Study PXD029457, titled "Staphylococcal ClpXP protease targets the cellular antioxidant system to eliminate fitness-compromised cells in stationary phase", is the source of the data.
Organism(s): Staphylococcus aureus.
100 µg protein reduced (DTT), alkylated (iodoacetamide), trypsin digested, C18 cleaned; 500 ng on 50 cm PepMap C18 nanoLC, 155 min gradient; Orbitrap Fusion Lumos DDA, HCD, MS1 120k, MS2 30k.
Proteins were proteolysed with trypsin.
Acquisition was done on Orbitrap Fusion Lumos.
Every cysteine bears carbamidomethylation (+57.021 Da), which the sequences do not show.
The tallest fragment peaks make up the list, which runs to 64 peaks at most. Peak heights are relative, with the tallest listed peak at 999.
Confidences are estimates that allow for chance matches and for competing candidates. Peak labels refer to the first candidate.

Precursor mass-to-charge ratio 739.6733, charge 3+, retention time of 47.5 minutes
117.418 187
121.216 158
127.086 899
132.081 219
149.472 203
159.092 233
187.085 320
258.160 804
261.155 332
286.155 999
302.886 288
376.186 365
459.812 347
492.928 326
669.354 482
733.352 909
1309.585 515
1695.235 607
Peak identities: 261.155 = y2+ +NK | 376.186 = y3+ +D | 733.352 = y6+ +PM(ox)I | 286.155 = b2+ +VW | 669.354 = y6-CH4SO+ | 258.160 = a2+ | 159.092 = immonium W
Leading candidate: VWEASGHLNNFNDPM(ox)IDNK [60%]
Precursor neutral mass: 2215.998 Da